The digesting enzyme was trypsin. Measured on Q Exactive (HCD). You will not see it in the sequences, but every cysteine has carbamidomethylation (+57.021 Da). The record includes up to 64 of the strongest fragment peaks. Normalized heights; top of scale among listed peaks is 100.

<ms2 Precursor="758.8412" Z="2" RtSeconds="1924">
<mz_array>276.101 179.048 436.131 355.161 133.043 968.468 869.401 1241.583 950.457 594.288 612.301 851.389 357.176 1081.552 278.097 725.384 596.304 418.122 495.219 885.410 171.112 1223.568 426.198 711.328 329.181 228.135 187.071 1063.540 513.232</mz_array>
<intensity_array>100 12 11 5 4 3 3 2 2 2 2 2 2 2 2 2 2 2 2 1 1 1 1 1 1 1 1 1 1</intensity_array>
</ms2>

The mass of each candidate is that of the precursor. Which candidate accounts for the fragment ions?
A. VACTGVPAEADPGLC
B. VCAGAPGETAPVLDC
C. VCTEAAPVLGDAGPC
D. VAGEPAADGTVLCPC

Option D, VAGEPAADGTVLCPC. Count of matched b and y ions: 3 for A, 1 for B, 4 for C and 12 for D.

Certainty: 0.99
Ion assignments:
133.043: C(cam) immonium
171.112: b2+
179.048: y1+
187.071: int GE
228.135: b3+
276.101: y2+
329.181: a4+
355.161: int AGEP
357.176: b4+
418.122: y3-H2O+
436.131: y3+
513.232: int PAADGT
596.304: b7+
711.328: b8+
851.389: b10-H2O+
869.401: b10+
950.457: b11-H2O+
968.468: b11+
1063.540: b12-H2O+
1081.552: b12+
1223.568: b13-H2O+
1241.583: b13+